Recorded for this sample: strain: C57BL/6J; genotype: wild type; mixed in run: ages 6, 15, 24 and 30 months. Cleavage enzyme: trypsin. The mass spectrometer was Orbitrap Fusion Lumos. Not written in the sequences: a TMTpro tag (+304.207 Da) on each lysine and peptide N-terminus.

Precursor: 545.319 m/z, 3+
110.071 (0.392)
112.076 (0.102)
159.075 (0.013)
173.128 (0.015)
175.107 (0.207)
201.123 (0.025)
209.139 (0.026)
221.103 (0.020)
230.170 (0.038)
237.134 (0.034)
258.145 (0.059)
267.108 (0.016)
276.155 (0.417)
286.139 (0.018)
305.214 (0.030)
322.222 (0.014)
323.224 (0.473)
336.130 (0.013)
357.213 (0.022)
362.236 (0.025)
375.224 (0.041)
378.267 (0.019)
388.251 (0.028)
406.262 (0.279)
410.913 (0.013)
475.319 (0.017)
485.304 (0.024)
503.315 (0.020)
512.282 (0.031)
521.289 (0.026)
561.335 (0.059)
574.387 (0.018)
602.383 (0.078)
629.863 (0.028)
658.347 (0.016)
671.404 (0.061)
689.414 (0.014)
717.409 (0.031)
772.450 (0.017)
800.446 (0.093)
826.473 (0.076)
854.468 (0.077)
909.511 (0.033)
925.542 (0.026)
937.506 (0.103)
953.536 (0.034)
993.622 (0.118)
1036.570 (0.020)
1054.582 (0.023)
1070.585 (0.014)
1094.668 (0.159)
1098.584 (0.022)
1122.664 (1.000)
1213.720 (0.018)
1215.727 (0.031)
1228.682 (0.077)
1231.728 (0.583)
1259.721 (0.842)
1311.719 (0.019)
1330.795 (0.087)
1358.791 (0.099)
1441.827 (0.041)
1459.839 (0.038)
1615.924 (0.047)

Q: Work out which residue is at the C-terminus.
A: Lysine, K.

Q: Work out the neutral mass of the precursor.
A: 1632.935 Da, where the mass equals 3 times (m/z − 1.00728).

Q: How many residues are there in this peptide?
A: Peptide length = 9 residues.

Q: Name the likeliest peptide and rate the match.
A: {"TPVSEHLDK": "98%"}

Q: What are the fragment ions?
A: 1228.682 [y8], 406.262 [b1], 503.315 [b2], 602.383 [b3], 689.414 [b4], 485.304 [b2-H2O], 671.404 [b4-H2O], 800.446 [b5-H2O], 937.506 [b6-H2O], 378.267 [a1], 475.319 [a2], 574.387 [a3], 110.071 [imm H], 305.214 [whole tag]

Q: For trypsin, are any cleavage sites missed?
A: Count: 0.

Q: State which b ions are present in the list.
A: b1, b2, b3 and b4.

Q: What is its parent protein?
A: Alpha-N-acetylgalactosaminide alpha-2,6-sialyltransferase 1 (St6galnac1, Q9QZ39), residues 124 to 132.